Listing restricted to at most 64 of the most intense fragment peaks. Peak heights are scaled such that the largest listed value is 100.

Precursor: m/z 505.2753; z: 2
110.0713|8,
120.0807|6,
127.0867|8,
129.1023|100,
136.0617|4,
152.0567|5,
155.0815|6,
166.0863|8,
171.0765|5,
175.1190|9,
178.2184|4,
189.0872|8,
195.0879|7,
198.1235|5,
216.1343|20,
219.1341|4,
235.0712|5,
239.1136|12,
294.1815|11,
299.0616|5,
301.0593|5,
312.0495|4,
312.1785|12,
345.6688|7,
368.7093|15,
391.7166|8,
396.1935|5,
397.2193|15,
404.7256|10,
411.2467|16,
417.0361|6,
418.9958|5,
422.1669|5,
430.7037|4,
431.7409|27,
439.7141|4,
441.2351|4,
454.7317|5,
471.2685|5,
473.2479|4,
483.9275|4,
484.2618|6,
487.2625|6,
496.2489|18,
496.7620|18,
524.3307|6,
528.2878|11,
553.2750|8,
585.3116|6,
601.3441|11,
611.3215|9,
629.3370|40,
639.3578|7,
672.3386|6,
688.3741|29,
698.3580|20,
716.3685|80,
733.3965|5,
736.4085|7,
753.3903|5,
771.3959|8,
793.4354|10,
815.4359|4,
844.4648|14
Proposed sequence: RNISGTSKF (almost certain)
Formula: C43H72N14O14; Calculated mass: 1008.5352 Da; Mass error: +0.8 ppm; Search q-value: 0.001; Order not fixed by the main ion series: R1-S4
Peak annotations:
Imm-F 120.0807
y1 166.0863
y2 294.1815
b4 471.2685
parent-NH3++ 496.7620
b5 528.2878
a6 601.3441
b6-H2O 611.3215
b6 629.3370
a7 688.3741
b7-H2O 698.3580
b7 716.3685
b8 844.4648

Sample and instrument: The sample under study is from Homo sapiens. Conditions of this sample: extract: HLA-I bound peptides (immunoprecipitation). Was there a digestion step? No, the peptides were measured without protease treatment. Mass spectrometer: Orbitrap Fusion Lumos. Fragmentation method: HCD.